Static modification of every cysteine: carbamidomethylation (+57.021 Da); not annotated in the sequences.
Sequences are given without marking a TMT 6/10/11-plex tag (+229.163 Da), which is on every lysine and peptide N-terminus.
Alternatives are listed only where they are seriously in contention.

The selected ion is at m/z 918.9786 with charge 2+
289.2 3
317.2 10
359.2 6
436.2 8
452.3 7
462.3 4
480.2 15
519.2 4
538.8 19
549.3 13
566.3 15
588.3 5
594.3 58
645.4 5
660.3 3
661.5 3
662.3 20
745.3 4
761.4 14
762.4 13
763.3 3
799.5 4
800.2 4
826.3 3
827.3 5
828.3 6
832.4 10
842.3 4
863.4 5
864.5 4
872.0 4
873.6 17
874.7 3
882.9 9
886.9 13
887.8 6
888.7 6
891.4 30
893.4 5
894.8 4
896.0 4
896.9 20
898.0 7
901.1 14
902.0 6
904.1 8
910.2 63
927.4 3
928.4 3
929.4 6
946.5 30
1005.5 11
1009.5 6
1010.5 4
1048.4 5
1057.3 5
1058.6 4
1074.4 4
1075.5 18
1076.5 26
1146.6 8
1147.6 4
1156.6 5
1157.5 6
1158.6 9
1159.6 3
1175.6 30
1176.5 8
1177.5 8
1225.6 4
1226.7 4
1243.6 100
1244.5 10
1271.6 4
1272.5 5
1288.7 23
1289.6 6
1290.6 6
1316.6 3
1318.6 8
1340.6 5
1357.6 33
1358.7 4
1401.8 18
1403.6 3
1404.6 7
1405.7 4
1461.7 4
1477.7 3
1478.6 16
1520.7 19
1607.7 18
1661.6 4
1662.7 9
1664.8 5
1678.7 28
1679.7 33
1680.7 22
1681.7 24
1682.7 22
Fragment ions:
289.2: a1
317.2: b1
436.2: y3
452.3: a2
462.3: b2-H2O
480.2: b2
549.3: y4
566.3: a3
594.3: b3
645.4: y5-NH3
662.3: y5
745.3: b5-NH3
761.4: y6
762.4: b5
763.3: b5 13C
832.4: y7
863.4: a6
891.4: b6
910.2: p-H2O^2
928.4: y8-H2O
929.4: y8-NH3
946.5: y8
1005.5: b7
1075.5: y9
1076.5: b8
1146.6: y10
1157.5: b9-H2O
1158.6: b9-NH3
1159.6: b9-NH3 13C
1175.6: b9
1176.5: b9 13C
1225.6: y11-H2O
1226.7: y11-NH3
1243.6: y11
1244.5: y11 13C
1271.6: b10-NH3
1288.7: b10
1289.6: b10 13C
1340.6: y12-NH3
1357.6: y12
1358.7: y12 13C
1401.8: b11
1520.7: y13
1662.7: b13
Possible peptides: {"SYNPAENAVLLCTR": 0.99}
Modifications: only the fixed ones; Elemental formula: C76[13C]4H130N21[15N]O25S; Calculated mass: 1835.9403 Da; Precursor mass error: +1.3 ppm; Bonds covered: 12 of 13; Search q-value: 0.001; Organism: Homo sapiens; Measured neutral mass: 1835.943 Da

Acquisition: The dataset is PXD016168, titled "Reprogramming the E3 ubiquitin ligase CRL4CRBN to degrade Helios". The sample was obtained from Homo sapiens. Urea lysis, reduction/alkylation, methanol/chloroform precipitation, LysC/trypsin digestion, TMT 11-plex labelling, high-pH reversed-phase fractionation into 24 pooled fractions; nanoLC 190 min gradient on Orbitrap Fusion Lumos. The sample: run type: fraction series; strain: Jurkat; material: cells; health: T-cell acute lymphoblastic leukemia cell line; time: 4 hours; tmt channels: vehicle (DMSO) x3, ALV1 1 µM, ALV2 1 µM; fraction: 3. The peptides result from digestion with trypsin. MS2 spectra: CID, acquired on Orbitrap Fusion Lumos. Fragments were measured at unit resolution, so match them within 0.5 m/z.